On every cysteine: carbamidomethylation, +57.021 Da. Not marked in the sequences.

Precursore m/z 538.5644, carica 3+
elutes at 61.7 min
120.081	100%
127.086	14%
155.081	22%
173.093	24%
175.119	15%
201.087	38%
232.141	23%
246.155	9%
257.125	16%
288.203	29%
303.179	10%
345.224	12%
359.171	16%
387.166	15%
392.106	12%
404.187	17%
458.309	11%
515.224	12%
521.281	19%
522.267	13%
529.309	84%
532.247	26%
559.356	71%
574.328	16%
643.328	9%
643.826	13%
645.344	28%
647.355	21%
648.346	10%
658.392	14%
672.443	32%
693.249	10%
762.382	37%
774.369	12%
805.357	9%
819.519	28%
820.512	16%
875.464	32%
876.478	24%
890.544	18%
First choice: CACFPGFELQGDGR (confident, 99%)
PTMs: only the fixed ones; Molecular formula: C68H100N20O22S2; Explained intensity: 26%; Bonds covered: 7 of 13; Measured neutral mass: 1612.671 Da
Peak annotations:
mz,ion
175.119,y1
232.141,y2
404.187,y4
532.247,y5
774.369,y7
392.106,b3
693.249,b6
387.166,y4-17
515.224,y5-17
120.081,immonium F

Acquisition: The sample is from Rattus norvegicus. Conditions of this sample: material: decellularized polycaprolactone fiber reinforced biotube. Proteolytic enzyme: trypsin. Instrument used: Orbitrap Fusion. Fragmentation used: HCD.